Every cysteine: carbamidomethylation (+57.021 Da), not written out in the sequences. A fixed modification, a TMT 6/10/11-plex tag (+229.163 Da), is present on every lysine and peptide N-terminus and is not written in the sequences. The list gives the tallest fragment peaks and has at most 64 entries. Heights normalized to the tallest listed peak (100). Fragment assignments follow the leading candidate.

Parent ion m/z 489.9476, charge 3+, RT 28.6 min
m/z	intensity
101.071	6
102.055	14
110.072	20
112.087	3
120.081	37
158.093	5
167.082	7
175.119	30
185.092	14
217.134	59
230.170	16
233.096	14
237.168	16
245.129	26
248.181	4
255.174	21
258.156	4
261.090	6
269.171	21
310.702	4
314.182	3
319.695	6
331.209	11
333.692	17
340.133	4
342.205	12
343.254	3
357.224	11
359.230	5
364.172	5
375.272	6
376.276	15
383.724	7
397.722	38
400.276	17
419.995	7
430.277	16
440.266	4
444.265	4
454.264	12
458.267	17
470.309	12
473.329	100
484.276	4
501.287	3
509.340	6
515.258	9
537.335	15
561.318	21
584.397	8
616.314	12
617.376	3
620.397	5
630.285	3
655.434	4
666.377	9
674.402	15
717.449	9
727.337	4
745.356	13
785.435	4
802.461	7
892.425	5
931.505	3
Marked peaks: y1 +R = 175.119, y3 +GV = 331.209, y4 +V = 430.277, y5 +M = 561.318, y6 +L = 674.402, y7 +Q = 802.461, y8 +E = 931.505, b1 +L = 343.254, b2 +G = 400.276, b3 +H = 537.335, b3++ = 269.171, b4 +E = 666.377, b4++ = 333.692, b5++ +Q = 397.722, b6++ +L = 454.264, y1-NH3 = 158.093, y3-NH3 = 314.182, y7-NH3 = 785.435, a3 = 509.340, p-NH3+++ = 484.276, imm(Q) = 101.071, imm(E) = 102.055, imm(H) = 110.072, imm(R-NH3) = 112.087, whole tag = 230.170
Possible peptides:
1. LGHEQLMVGVR | 99%
Chemical formula: C61[13C]4H111N18[15N]O17S
Theoretical neutral mass: 1466.8231 Da
Explained intensity: 39%
Bonds covered: 9 of 10
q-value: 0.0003
Measured neutral mass: 1466.821 Da
Stretches of unproven order: G9-V10
Further peaks fit a co-eluting peptide: GLALASPDGPGER (3+), giving y5 = 515.258, b4 = 584.397, y6 = 630.285, b5 = 655.434, y7 = 727.337

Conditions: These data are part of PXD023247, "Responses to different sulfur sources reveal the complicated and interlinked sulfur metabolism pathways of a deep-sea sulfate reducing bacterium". The sample is from Oceanidesulfovibrio marinus. Recorded for this sample: run type: fraction series; strain: CS1; material: cells. Proteins were digested with trypsin. The instrument was Q Exactive Plus, and the fragmentation method was HCD.